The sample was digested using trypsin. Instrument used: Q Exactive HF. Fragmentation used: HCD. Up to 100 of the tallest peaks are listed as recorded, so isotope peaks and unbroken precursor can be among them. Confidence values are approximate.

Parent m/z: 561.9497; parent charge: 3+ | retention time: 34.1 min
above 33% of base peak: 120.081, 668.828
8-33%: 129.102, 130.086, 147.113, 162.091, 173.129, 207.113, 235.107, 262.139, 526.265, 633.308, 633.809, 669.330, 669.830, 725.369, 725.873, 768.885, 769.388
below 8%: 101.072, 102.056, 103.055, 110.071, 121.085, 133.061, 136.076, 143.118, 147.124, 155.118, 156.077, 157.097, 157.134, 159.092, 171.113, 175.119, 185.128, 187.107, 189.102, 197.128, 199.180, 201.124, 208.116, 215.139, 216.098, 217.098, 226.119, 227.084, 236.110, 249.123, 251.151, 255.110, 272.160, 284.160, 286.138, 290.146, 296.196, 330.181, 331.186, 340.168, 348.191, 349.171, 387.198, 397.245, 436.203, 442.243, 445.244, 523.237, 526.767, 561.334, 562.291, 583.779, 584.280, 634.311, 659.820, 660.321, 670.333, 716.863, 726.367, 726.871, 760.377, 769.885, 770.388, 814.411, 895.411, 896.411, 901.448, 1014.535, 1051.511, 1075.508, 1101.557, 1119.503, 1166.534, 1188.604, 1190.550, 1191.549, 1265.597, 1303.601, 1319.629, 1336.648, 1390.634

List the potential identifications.
FSIAVDRPFQSSSDK, probability 0.99

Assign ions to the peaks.
101.072 imm Q | 120.081 imm F | 121.085 imm F isotope | 129.102 y1-H2O | 130.086 y1-NH3 | 143.118 AV-CO internal | 147.113 y1 | 157.134 IA-CO internal | 171.113 AV internal | 173.129 SI-CO internal | 185.128 IA internal | 201.124 SI internal | 207.113 a2 | 208.116 a2 isotope | 216.098 QS internal | 217.098 b2-H2O | 235.107 b2 | 236.110 b2 isotope | 262.139 y2 | 272.160 SIA internal | 286.138 AVD internal | 330.181 b3-H2O | 331.186 b3-H2O isotope | 348.191 b3 | 349.171 y3 | 436.203 y4 | 442.243 AVDR internal | 523.237 y5 | 526.265 y9++ | 526.767 y9++ isotope | 583.779 y10++ | 584.280 y10++ isotope | 633.308 y11++ | 633.809 y11++ isotope | 634.311 y11++ 2nd isotope | 659.820 b12-NH3++ | 660.321 b12-NH3++ isotope | 668.828 y12++ | 669.330 y12++ isotope | 669.830 y12++ 2nd isotope | 670.333 y12++ 3rd isotope | 716.863 y13-NH3++ | 725.369 y13++ | 725.873 y13++ isotope | 760.377 y14-NH3++ | 768.885 y14++ | 769.388 y14++ isotope | 769.885 y14++ 2nd isotope | 770.388 y14++ 3rd isotope | 895.411 y8 | 896.411 y8 isotope | 1051.511 y9 | 1166.534 y10 | 1319.629 y12-NH3 | 1336.648 y12